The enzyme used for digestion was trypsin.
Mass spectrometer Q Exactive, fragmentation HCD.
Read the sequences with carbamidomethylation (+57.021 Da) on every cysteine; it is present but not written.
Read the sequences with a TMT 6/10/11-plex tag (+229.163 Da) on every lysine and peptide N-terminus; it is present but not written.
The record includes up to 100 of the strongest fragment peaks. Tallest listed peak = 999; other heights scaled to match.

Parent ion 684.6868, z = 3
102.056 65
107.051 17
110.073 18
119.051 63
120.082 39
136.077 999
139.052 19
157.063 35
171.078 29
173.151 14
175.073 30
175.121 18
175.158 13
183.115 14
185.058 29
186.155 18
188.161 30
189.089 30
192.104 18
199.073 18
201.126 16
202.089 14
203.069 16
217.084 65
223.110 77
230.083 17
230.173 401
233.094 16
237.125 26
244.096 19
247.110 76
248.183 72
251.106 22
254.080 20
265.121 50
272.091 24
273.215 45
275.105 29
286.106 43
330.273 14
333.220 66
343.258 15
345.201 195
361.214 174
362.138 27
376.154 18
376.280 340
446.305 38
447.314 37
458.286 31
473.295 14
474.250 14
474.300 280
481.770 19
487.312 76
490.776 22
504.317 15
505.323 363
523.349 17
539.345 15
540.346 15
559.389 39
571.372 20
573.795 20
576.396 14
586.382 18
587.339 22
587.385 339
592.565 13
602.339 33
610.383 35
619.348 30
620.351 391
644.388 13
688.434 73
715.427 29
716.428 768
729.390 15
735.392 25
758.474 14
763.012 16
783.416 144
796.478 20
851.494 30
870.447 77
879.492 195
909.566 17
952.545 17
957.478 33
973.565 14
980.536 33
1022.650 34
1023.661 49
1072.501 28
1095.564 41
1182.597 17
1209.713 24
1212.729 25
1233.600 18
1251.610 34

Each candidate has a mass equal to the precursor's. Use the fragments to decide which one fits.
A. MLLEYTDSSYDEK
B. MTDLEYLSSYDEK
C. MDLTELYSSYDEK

A, sequence MLLEYTDSSYDEK.

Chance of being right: 99%
Annotation: 102.056: Imm-E | 136.077: Imm-Y | 157.063: internal SS-H2O | 175.073: internal SS | 185.058: internal DS-H2O | 189.089: internal TD-CO | 199.073: internal TD-H2O | 203.069: internal DS | 217.084: internal TD | 223.110: internal SY-CO | 230.173: tag ion | 233.094: internal SY-H2O | 237.125: internal YT-CO | 247.110: internal YT-H2O | 251.106: internal SY | 265.121: internal YT | 333.220: a1 | 361.214: b1 | 376.280: y1 | 446.305: a2 | 474.300: b2 | 487.312: y2-H2O | 505.323: y2 | 559.389: a3 | 587.385: b3 | 602.339: y3-H2O | 620.351: y3 | 688.434: a4 | 716.428: b4 | 783.416: y4 | 851.494: a5 | 870.447: y5 | 879.492: b5 | 952.545: a6 | 957.478: y6 | 980.536: b6 | 1072.501: y7 | 1095.564: b7 | 1182.597: b8